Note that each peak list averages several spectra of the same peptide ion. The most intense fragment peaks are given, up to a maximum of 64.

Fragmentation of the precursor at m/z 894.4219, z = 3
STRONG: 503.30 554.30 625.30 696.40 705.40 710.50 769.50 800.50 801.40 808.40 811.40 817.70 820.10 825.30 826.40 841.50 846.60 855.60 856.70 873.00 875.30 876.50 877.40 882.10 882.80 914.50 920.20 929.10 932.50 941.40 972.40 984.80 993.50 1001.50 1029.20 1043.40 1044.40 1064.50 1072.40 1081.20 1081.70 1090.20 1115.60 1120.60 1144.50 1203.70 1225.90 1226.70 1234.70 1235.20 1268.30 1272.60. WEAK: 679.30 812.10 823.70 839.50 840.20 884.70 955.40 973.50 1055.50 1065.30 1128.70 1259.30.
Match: VNPDQAAEFATQM(ox)FNSNPSINLEK
Confidence: very high
PTMs: oxidation on M13
Theoretical neutral mass: 2680.2439 Da
Explained intensity: 69%
Backbone bonds with an ion: 18 of 23
From protein: Probable clathrin heavy chain (chc1, Q10161)
Labelled peaks:
y4 503.30
b5 554.30
b6 625.30
b7-NH3 679.30
b7 or y12-H2O^2 696.40
y12^2 705.40
b13^2 710.50
y13^2 769.50
y7 800.50
y7 M+1 801.40
y14^2 820.10
b8 825.30
b8 M+1 826.40
y15^2 855.60
y8 914.50
y16^2 929.10
b17-H2O^2 932.50
b17^2 941.40
b9-NH3 955.40
b9 972.40
b9 M+1 973.50
y17^2 993.50
y9 1001.50
y18^2 1029.20
b10 1043.40
b10 M+1 1044.40
y19^2 1064.50
b20-H2O^2 1081.20
b20^2 1090.20
y10 1115.60
y20^2 1128.70
b11 1144.50
b22^2 1203.70
y22^2 1234.70
b23^2 1268.30
b12 1272.60

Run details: This sample is of Schizosaccharomyces pombe origin. Ion dissociation was performed by CID. Fragment masses are of low resolution, good to about 0.5 m/z.